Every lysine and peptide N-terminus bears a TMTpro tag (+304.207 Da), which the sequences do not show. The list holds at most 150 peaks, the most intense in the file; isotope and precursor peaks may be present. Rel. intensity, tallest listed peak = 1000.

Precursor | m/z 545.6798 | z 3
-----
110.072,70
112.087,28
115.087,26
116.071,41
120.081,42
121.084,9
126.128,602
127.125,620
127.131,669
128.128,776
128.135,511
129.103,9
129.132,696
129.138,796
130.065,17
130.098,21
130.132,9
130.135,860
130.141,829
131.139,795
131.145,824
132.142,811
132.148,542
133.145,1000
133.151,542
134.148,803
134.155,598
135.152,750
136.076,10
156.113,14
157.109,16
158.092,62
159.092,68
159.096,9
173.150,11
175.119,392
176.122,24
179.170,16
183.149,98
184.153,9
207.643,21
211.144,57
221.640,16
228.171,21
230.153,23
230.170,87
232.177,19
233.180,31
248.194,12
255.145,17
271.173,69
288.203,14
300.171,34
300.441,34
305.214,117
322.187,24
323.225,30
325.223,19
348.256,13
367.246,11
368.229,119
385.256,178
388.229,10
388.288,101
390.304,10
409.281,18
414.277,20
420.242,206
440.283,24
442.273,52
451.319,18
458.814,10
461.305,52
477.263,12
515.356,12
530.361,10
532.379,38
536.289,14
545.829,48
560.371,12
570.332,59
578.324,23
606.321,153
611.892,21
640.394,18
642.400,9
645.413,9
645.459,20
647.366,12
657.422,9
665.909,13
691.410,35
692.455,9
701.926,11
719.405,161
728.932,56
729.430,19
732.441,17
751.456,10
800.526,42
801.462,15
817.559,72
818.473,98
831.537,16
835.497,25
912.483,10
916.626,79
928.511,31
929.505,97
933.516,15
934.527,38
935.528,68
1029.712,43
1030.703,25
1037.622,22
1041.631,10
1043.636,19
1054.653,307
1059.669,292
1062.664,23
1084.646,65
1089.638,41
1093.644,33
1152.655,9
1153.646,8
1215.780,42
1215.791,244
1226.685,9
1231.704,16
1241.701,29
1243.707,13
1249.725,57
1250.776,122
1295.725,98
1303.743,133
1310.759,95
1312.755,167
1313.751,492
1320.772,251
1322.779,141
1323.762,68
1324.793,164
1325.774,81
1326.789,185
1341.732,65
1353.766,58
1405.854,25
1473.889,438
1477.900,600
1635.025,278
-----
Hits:
- DWLVKPIR (very strong)
Elemental formula: C65[13C]14H129N15[15N]4O17 | Calculated monoisotopic mass: 1634.0165 Da | Precursor error: +0.7 ppm | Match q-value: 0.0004 | Measured neutral mass: 1634.018 Da | Order not fixed by the main ion series: none
Identified fragments: 112.087 -> imm(R-NH3), 126.128 -> reporter, 127.125 -> reporter, 127.131 -> reporter, 128.128 -> reporter, 128.135 -> reporter, 129.132 -> reporter, 129.138 -> reporter, 130.132 -> reporter, 130.135 -> reporter, 130.141 -> reporter, 131.139 -> reporter, 131.145 -> reporter, 132.142 -> reporter, 132.148 -> reporter, 133.145 -> reporter, 133.151 -> reporter, 134.148 -> reporter, 134.155 -> reporter, 135.152 -> reporter, 157.109 -> y1-H2O, 158.092 -> y1-NH3, 159.092 -> imm(W), 159.096 -> y1-NH3+i, 175.119 -> y1, 176.122 -> y1+i, 271.173 -> y2-NH3, 288.203 -> y2, 305.214 -> tag ion, 367.246 -> y3-H2O, 368.229 -> y3-NH3, 385.256 -> y3, 409.281 -> y4^2, 420.242 -> b1, 458.814 -> y5^2, 515.356 -> y6^2, 578.324 -> a2, 606.321 -> b2, 645.459 -> int(LVK), 665.909 -> b6-NH3^2, 691.410 -> a3, 719.405 -> b3, 800.526 -> y4-NH3, 817.559 -> y4, 818.473 -> b4, 831.537 -> int(WLVK), 916.626 -> y5, 1029.712 -> y6, 1215.791 -> y7, 1250.776 -> b5, 1635.025 -> prec

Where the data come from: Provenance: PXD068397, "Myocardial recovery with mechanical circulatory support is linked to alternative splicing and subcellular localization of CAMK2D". organism=Homo sapiens. Cleaved with trypsin. The measurements were made on Q Exactive HF-X. Peaks come from MaxQuant's processed lists, in which most multiply charged fragments are given as 1+.